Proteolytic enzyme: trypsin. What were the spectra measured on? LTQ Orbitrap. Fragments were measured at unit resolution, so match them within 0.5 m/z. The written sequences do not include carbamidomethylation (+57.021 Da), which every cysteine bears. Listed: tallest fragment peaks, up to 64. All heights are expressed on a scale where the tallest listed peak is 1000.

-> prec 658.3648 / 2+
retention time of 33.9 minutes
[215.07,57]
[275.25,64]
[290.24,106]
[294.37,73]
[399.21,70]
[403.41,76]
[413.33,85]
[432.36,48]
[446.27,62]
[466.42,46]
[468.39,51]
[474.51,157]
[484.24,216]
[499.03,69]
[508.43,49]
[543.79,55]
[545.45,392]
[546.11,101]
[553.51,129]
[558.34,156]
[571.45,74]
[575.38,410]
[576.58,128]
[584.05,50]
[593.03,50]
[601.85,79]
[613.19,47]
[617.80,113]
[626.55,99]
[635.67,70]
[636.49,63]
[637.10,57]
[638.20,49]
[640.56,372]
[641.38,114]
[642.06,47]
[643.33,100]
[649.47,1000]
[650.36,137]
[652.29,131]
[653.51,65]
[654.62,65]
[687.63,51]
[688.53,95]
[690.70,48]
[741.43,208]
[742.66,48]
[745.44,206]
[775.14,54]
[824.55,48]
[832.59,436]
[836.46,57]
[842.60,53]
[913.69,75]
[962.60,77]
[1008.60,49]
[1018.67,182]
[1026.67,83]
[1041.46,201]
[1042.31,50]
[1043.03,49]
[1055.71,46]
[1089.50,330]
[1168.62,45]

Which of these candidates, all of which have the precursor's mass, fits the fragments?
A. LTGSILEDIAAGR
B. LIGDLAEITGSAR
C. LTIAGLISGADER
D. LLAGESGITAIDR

Answer: D (LLAGESGITAIDR). A count of matched b and y ions gives 2 for A, 4 for B, 3 for C and 17 for D.

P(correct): 99%
Assigned peaks: 290.24 is y2, 403.41 is y3, 474.51 is y4, 575.38 is y5, 688.53 is y6, 745.44 is y7, 832.59 is y8, 1018.67 is y10, 1089.50 is y11, 545.45 is y11 2+, 601.85 is y12 2+, 484.24 is b5, 571.45 is b6, 741.43 is b8, 842.60 is b9, 913.69 is b10, 1026.67 is b11, 558.34 is y5-NH3, 466.42 is b5-H2O, 553.51 is b6-H2O, 824.55 is b9-H2O, 1008.60 is b11-H2O, 649.47 is p-H2O 2+, 576.58 is y5 M+1